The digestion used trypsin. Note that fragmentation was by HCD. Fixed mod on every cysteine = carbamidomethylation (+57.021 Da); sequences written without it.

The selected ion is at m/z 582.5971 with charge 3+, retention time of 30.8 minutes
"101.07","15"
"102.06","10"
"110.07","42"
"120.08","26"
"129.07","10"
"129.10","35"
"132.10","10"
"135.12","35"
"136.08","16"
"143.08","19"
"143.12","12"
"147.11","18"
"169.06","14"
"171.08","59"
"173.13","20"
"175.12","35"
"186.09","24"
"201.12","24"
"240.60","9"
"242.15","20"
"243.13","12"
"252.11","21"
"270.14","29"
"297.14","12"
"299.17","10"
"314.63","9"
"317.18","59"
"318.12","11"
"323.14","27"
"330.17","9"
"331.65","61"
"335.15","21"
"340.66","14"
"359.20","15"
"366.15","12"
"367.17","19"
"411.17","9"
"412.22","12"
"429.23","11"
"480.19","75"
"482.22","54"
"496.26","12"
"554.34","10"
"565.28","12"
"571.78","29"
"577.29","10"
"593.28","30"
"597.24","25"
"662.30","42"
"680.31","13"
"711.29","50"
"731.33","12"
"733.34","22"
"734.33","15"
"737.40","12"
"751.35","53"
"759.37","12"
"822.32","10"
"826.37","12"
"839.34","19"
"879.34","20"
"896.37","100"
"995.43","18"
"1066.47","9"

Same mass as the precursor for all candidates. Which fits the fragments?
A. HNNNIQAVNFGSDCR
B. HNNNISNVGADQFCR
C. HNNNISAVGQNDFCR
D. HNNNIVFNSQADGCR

HNNNISAVGQNDFCR (C).

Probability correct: 0.99
Annotated peaks: 896.37 y7, 480.19 b4, 331.65 b6-H2O++, 482.22 y3, 751.35 b7, 711.29 y5, 110.07 Imm-H, 662.30 b6-H2O, 175.12 y1, 593.28 b5, 120.08 Imm-F, 597.24 y4, 186.09 internal GQ, 201.12 internal IS, 733.34 b7-H2O, 335.15 y2, 252.11 b2, 879.34 y7-NH3, 173.13 internal IS-CO, 839.34 y6, 367.17 b7-H2O++, 995.43 y8, 101.07 Imm-Q, 340.66 b6++, 680.31 b6, 565.28 a5, 297.14 b5++, 366.15 b3, 318.12 y2-NH3, 822.32 y6-NH3, 240.60 b4++, 411.17 y6-H2O++, 1066.47 y9